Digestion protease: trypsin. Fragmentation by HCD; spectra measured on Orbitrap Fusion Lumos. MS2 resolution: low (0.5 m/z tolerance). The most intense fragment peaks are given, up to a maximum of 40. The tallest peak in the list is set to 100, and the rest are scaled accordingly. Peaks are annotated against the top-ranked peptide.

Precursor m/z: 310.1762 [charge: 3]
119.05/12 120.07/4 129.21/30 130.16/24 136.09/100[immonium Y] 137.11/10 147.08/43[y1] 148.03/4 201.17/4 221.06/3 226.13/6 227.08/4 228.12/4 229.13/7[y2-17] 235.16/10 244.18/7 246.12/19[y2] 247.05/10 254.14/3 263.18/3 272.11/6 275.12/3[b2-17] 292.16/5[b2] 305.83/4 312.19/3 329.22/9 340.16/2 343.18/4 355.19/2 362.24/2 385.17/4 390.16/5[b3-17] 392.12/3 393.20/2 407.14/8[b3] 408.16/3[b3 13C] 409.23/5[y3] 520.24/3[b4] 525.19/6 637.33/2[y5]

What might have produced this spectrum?
YKDLYVK (high)

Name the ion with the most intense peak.
mz=136.09; ion=immonium Y; description=the immonium ion of tyrosine

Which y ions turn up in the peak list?
y1, y2, y3 and y5.